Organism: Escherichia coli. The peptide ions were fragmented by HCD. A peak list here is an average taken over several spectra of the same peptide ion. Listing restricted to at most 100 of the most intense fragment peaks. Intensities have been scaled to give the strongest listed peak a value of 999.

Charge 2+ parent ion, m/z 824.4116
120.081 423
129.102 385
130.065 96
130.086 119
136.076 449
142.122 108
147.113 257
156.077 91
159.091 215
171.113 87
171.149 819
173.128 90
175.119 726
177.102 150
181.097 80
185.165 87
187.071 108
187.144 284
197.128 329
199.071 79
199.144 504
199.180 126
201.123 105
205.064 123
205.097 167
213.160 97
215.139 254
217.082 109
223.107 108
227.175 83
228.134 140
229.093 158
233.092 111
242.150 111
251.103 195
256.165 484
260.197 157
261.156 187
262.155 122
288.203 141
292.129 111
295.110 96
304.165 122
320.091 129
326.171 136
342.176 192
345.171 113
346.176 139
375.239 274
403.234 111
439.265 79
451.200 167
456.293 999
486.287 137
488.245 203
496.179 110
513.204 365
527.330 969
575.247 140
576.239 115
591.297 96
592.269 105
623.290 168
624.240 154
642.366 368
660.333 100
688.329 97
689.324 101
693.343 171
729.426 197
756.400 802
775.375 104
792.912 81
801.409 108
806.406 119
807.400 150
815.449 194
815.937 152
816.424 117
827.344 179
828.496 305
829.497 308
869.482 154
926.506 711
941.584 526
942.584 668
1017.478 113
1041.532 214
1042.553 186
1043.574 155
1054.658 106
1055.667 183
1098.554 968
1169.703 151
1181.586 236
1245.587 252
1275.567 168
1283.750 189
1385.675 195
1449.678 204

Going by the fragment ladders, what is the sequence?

The 2+ precursor ion, m/z 824.4116, has neutral mass 1646.809 Da.

From a start of water plus a proton (19.018), the y ions read from the C-terminal end:
y1 175.119: +156.101 = R
y2 288.203: +113.084 = L/I
y4 456.293: +168.090 = a gap consistent with A + P
y5 527.330: +71.037 = A
y7 756.400: +229.070 = a gap consistent with D + N
y8 869.482: +113.082 = L/I
y9 926.506: +57.024 = G
y10 1041.532: +115.026 = D
y11 1098.554: +57.022 = G
y12 1245.587: +147.033 = M(+15.99)
y14 1449.678: +204.091 = a gap consistent with F + G
From the last y ion to the whole peptide (MH+): 198.14 = tentatively V + V

The b-ion series, read from the N-terminus, with a start of 1.007 (one proton):
b2 199.144: +198.137 = tentatively V + V
b3 256.165: +57.021 = G
b4 403.234: +147.069 = F

The steps fix [gap 198.137]GFM[+15.9949]GDGL[gap 229.070]A[gap 168.090]LR, where a mass stands for residues that they leave open. Read L as L or I.

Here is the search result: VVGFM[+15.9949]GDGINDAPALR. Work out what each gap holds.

The gap of 198.137 is VV, calculated 198.137.
The gap of 229.070 is ND, calculated 229.070.
The gap of 168.090 is PA, calculated 168.090.
Its calculated mass is 1646.809 Da, and the precursor gives 1646.809.

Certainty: near certain, 99%
Fragment annotation:
120.081	immonium F
171.113	internal GI
171.149	a2
175.119	y1
177.102	internal GF-CO
187.071	internal DA
199.144	b2
205.064	internal M[+15.9949]G
205.097	internal GF
228.134	internal IN
256.165	b3
288.203	y2
295.110	internal FM[+15.9949]
304.165	internal VGF
320.091	internal M[+15.9949]GD
375.239	a4
403.234	b4
439.265	y4-NH3
451.200	internal VGFM[+15.9949]
456.293	y4
527.330	y5
756.400	y7
869.482	y8
926.506	y9
1041.532	y10
1042.553	y10 M+1
1098.554	y11
1181.586	y12-CH4SO
1245.587	y12
1385.675	y14-CH4SO
1449.678	y14